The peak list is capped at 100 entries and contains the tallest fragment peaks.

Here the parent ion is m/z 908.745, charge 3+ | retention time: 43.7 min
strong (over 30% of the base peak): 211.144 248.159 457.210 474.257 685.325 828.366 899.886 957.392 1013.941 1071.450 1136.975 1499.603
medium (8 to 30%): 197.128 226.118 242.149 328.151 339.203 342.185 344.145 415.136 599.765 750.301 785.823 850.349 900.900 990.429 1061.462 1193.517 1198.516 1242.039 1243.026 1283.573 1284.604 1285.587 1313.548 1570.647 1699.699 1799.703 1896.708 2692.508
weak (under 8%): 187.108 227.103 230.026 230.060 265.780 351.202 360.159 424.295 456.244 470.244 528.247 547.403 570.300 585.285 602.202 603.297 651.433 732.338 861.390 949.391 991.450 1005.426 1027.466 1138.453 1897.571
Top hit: IGAPLMDIDVEAGEDHAEEEEPETK, 99%
Calculated monoisotopic mass: 2723.2120 Da
Cleavages seen: 19 of 24
Protein: Dihydrolipoamide acetyltransferase component of pyruvate dehydrogenase complex (TGGT1_319920, S7UK76)
Protein's organism: Toxoplasma gondii
Marked peaks: internal PL at 211.14; internal GAP at 226.12; internal EP at 227.10; b3 at 242.15; y2 at 248.16; internal PET at 328.15; b4 at 339.20; internal PLM at 342.19; internal DID at 344.15; internal LMD at 360.16; y4-H2O at 456.24; internal PLMD at 457.21; y4 at 474.26; y5-H2O at 585.29; y10++ at 599.77; y5 at 603.30; internal PLMDID at 685.33; y6 at 732.34; y13++ at 750.30; y14++ at 785.82; y22+++ at 828.37; y15++ at 850.35; y7 at 861.39; y16++ at 899.89; y17++ at 957.39; y8 at 990.43; y18-NH3++ at 1005.43; y18++ at 1013.94; y9 at 1061.46; y19++ at 1071.45; y20++ at 1136.98; y21++ at 1193.52; y10 at 1198.52; y22++ at 1242.04; y11 at 1313.55; y13 at 1499.60; y14 at 1570.65; y15 at 1699.70

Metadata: Sampled organism(s): Toxoplasma gondii GT1. Proteolysis: trypsin. Spectra were acquired on Q Exactive Plus.